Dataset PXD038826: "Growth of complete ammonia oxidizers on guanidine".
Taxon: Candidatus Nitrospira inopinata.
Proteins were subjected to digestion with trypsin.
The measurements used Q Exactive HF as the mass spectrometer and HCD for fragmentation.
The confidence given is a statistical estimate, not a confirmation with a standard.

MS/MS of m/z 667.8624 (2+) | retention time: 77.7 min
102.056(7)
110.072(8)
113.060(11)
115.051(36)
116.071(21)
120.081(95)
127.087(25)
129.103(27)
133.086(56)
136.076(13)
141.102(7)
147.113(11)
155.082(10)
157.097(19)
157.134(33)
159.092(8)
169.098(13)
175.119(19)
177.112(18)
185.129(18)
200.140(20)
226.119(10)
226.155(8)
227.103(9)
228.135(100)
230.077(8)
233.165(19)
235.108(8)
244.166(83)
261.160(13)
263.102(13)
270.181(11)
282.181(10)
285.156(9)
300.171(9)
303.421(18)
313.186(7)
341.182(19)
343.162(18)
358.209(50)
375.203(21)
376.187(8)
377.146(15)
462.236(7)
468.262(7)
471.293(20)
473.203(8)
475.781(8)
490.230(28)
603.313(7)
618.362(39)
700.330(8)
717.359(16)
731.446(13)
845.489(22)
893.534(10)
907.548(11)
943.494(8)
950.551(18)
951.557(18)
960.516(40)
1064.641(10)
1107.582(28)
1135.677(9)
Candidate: (+43.01)-ALFDNLFLNPK
Conf.: probable, 90%
Mods: carbamylation on the N-terminus; Theoretical neutral mass: 1333.7030 Da; Cleavages seen: 10 of 10; Protein: DNA-directed RNA polymerase subunit beta (rpoB, A0A0S4KTQ2); Protein positions: 390-400; Protein's organism: Candidatus Nitrospira; Precursor neutral mass: 1333.710 Da
Ion assignments:
102.056(7) = n/a
110.072(8) = n/a
113.060(11) = n/a
115.051(36) = b1
116.071(21) = n/a
120.081(95) = imm. F
127.087(25) = n/a
129.103(27) = y1-H2O
133.086(56) = n/a
136.076(13) = n/a
141.102(7) = n/a
147.113(11) = y1
155.082(10) = n/a
157.097(19) = n/a
157.134(33) = n/a
159.092(8) = n/a
169.098(13) = n/a
175.119(19) = n/a
177.112(18) = n/a
185.129(18) = n/a
200.140(20) = a2
226.119(10) = n/a
226.155(8) = y2-H2O
227.103(9) = n/a
228.135(100) = b2
230.077(8) = internal DN
233.165(19) = internal LF-CO
235.108(8) = internal FD-CO
244.166(83) = y2
261.160(13) = internal LF
263.102(13) = internal FD
270.181(11) = n/a
282.181(10) = n/a
285.156(9) = n/a
300.171(9) = n/a
303.421(18) = n/a
313.186(7) = n/a
341.182(19) = y3-NH3
343.162(18) = internal DNL
358.209(50) = y3
375.203(21) = b3
376.187(8) = internal LFD
377.146(15) = internal FDN
462.236(7) = a4
468.262(7) = n/a
471.293(20) = y4
473.203(8) = n/a
475.781(8) = n/a
490.230(28) = b4
603.313(7) = n/a
618.362(39) = y5
700.330(8) = b6-NH3
717.359(16) = b6
731.446(13) = y6
845.489(22) = y7
893.534(10) = n/a
907.548(11) = n/a
943.494(8) = y8-NH3
950.551(18) = n/a
951.557(18) = n/a
960.516(40) = y8
1064.641(10) = n/a
1107.582(28) = y9
1135.677(9) = n/a